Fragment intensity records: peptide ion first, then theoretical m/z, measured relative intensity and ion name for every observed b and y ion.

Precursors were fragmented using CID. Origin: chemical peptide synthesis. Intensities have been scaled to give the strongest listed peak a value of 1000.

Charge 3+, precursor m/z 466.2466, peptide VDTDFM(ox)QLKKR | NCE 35
```
175.119=14 y1
215.103=185 b2
216.158=25 y3++
272.700=2 y4++
303.214=4 y2
316.150=19 b3
336.729=7 y5++
410.247=20 y6++
431.177=34 b4
431.309=34 y3
483.781=200 y7++
541.295=187 y8++
578.246=4 b5
591.819=1000 y9++
611.810=3 b10++
649.332=607 y10++
672.452=2 y5
725.281=1 b6
819.487=1 y6
853.340=1 b7
966.424=2 b8
966.555=2 y7
1094.519=1 b9
```

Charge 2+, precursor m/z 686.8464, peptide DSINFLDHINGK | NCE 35
```
203.066=25 b2
204.134=108 y2
316.150=84 b3
318.177=373 y3
342.177=24 y6++
430.193=115 b4
431.261=230 y4
471.719=24 b8++
472.253=84 y8++
528.261=38 b9++
529.275=447 y9++
568.320=813 y5
577.262=376 b5
585.817=275 y10++
629.333=771 y11++
683.347=4 y6
690.346=14 b6
796.431=1000 y7
805.373=192 b7
942.432=263 b8
943.500=778 y8
1055.516=587 b9
1057.542=625 y9
1169.559=226 b10
1170.627=292 y10
1226.580=85 b11
```

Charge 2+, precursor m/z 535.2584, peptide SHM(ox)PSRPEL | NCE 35
```
225.098=522 b2
235.097=1 b4++
261.145=3 y2
356.663=3 b6++
358.197=63 y3
372.134=359 b3
405.190=7 b7++
423.213=41 y7++
469.711=90 b8++
491.742=86 y8++
514.298=18 y4
556.218=5 b5
601.330=13 y5
698.383=1000 y6
712.320=70 b6
809.372=1 b7
845.419=567 y7
938.415=1 b8
```

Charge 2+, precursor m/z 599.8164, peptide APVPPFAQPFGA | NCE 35
```
268.166=139 b3
294.145=34 y3
365.218=8 b4
391.198=400 y4
462.271=8 b5
519.256=328 y5
590.293=1000 y6
609.340=103 b6
680.377=127 b7
737.362=32 y7
808.435=680 b8
834.414=30 y8
905.488=15 b9
931.467=463 y9
1052.556=119 b10
1109.578=22 b11
1127.588=6 y11
```

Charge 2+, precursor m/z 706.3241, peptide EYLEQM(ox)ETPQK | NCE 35
```
275.171=51 y2
293.113=86 b2
372.224=1000 y3
375.179=8 y6++
406.197=54 b3
439.208=47 y7++
473.272=478 y4
503.729=107 y8++
535.240=65 b4
560.271=434 y9++
602.314=269 y5
641.803=117 y10++
663.298=59 b5
749.350=436 y6
810.334=53 b6
877.408=560 y7
939.376=166 b7
1006.451=453 y8
1040.424=415 b8
1119.535=196 y9
1137.477=7 b9
1265.535=107 b10
1282.598=1 y10
```